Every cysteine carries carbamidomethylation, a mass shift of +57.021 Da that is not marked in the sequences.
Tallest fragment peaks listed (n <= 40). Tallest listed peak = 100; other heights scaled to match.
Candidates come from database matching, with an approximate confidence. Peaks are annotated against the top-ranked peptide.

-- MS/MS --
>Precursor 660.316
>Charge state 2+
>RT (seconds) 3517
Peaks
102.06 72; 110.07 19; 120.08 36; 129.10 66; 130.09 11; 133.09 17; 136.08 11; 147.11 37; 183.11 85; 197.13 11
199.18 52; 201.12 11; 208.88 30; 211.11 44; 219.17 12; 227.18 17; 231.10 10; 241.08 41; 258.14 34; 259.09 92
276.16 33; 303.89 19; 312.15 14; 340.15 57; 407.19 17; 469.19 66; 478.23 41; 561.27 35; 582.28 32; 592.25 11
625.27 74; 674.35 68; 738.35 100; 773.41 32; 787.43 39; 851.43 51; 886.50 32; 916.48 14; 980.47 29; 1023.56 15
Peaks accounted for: 147.11 [y1 +K] | 276.16 [y2 +E] | 407.19 [y3 +M] | 478.23 [y4 +A] | 625.27 [y5 +M[Oxidation]] | 738.35 [y6 +L] | 851.43 [y7 +L] | 980.47 [y8 +E] | 211.11 [b2 +[Gln->pyro-Glu]-QV] | 340.15 [b3 +E] | 469.19 [b4 +E] | 582.28 [b5 +L] | 129.10 [y1-H2O] | 130.09 [y1-NH3] | 258.14 [y2-H2O] | 561.27 [y5-CH4SO] | 674.35 [y6-CH4SO] | 787.43 [y7-CH4SO] | 916.48 [y8-CH4SO] | 183.11 [a2] | 312.15 [a3] | 199.18 [internal-LL-CO] | 227.18 [internal-LL] | 231.10 [internal-EE-CO] | 241.08 [internal-EE-H2O] | 259.09 [internal-EE] | 102.06 [immonium E]
Sequence: [Gln->pyro-Glu]-QVEELLM[Oxidation]AMEK
Chance of being right: 0.99
Matched intensity: 83%
Cleavages seen: 9 of 10
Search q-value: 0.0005
Stretches of unproven order: Q1-V2

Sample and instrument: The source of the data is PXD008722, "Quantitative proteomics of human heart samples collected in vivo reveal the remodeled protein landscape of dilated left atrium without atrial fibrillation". The biological material was derived from Homo sapiens. Proteins were digested with trypsin. Instrument: Q Exactive (fragmentation by HCD).